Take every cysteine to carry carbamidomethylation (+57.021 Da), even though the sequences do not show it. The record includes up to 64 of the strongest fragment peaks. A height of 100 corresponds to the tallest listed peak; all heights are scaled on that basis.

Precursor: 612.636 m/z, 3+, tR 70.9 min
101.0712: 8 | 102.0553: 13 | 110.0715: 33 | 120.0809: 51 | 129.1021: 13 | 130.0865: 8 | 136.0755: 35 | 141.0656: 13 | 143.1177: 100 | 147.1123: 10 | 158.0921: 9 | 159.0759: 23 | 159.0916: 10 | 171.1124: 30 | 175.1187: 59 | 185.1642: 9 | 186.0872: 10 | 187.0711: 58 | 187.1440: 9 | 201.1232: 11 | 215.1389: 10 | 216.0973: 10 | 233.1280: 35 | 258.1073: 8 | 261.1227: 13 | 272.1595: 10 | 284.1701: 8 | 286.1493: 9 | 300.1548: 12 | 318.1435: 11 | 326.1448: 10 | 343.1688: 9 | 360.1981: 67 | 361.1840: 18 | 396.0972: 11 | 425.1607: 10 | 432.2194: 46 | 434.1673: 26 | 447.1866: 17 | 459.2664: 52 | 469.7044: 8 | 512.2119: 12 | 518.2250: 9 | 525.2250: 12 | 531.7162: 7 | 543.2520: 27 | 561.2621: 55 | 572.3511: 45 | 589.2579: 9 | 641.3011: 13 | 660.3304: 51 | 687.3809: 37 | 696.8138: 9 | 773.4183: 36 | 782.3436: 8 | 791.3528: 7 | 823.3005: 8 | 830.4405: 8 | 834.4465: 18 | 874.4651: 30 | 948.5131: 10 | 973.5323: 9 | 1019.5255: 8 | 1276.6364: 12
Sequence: GELPYGEAANFDLVGQR
ID confidence: near certain
Calculated mass: 1834.8850 Da
Bond coverage: 10 of 16
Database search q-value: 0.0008
Order taken from the database: G1-E2, P4-Y5, G6-A8, A9-N10, G15-Q16
Peaks accounted for:
| m/z | ion |
|---|---|
| 101.0712 | immonium Q |
| 102.0553 | immonium E |
| 120.0809 | immonium F |
| 136.0755 | immonium Y |
| 158.0921 | y1-NH3 |
| 159.0759 | a2 |
| 175.1187 | y1 |
| 187.0711 | b2 |
| 258.1073 | int GEA |
| 272.1595 | a3 |
| 286.1493 | y2-NH3 |
| 300.1548 | b3 |
| 318.1435 | int PYG |
| 343.1688 | y3-NH3 |
| 360.1981 | y3 |
| 447.1866 | int PYGE |
| 459.2664 | y4 |
| 518.2250 | int PYGEA |
| 572.3511 | y5 |
| 589.2579 | int PYGEAA |
| 687.3809 | y6 |
| 834.4465 | y7 |
| 1019.5255 | y9 |
| 1276.6364 | y12 |

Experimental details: Digestion: trypsin. Peptides were fragmented with HCD and the spectra were recorded on Q Exactive HF.